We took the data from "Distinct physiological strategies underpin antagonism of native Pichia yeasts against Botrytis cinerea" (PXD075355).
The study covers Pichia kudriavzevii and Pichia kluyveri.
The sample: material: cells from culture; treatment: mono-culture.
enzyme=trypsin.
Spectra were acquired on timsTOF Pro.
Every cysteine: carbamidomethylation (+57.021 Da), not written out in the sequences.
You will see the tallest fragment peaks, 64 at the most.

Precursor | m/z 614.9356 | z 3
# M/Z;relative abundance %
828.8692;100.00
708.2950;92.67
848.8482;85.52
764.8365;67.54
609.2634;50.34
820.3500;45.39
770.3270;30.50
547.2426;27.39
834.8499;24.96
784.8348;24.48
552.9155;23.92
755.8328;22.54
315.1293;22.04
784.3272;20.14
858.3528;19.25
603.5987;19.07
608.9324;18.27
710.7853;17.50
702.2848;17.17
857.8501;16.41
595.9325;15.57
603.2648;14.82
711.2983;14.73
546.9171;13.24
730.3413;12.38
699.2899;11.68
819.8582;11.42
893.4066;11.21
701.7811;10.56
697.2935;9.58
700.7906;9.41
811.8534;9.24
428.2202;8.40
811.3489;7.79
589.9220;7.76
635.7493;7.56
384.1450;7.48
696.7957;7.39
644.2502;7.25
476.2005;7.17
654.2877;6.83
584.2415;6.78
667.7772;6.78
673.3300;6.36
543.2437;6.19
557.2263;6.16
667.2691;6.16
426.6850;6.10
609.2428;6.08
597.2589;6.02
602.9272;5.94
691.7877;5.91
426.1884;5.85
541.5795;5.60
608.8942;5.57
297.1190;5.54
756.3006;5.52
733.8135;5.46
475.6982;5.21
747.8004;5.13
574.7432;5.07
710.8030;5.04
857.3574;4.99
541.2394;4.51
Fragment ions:
673.3300: y5
730.3413: y6 +G
893.4066: y7 +Y
708.2950: y12 2+
764.8365: y13 2+ +L
828.8692: y14 2+ +Q
552.9155: y14 3+
315.1293: b3 +GEQ
428.2202: b4 +L
699.2899: y12-H2O 2+
755.8328: y13-H2O 2+
819.8582: y14-H2O 2+
820.3500: y14-NH3 2+
297.1190: b3-H2O
608.9324: p-H2O 3+
609.2634: p-NH3 3+
First choice: GEQLGENLAYGYSFEK, carrying a calcium ion in place of two protons (+37.947 Da) at an undetermined site 0.40
Observed mass: 1841.785 Da